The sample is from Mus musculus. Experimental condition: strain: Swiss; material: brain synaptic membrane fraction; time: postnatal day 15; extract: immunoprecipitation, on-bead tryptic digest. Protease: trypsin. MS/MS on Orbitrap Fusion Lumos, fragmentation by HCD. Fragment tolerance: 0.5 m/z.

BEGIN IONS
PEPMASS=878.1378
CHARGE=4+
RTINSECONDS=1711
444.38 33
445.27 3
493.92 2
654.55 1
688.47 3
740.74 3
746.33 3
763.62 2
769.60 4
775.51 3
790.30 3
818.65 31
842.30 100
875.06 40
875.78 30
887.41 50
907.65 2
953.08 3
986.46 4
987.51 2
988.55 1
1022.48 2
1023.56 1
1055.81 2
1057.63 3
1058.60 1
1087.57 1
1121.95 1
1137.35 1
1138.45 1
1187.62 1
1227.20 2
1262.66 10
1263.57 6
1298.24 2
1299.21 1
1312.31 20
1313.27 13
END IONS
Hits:
  SSEEGSRSSDDSWGRGSHGTSSSEAVPGQEELSK (90%)
Modifications: none
Monoisotopic mass: 3508.5211 Da
Mass error: +0.3 ppm
Bond coverage: 7 of 33
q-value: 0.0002
Protein match: Rab11 family-interacting protein 5 (Rab11fip5, Q8R361)
Observed mass: 3508.522 Da
Marked peaks: 790.30 [y7], 887.41 [y8], 444.38 [y8++], 986.46 [y9], 1057.63 [y10], 953.08 [b18++], 688.47 [b20+++], 746.33 [b22+++], 1227.20 [b24++], 818.65 [b24+++], 1262.66 [b25++], 842.30 [b25+++], 1312.31 [b26++], 875.06 [b26+++], 875.78 [b17-NH3++ or b17-H2O++], 987.51 [y9 iso1], 1058.60 [y10 iso1]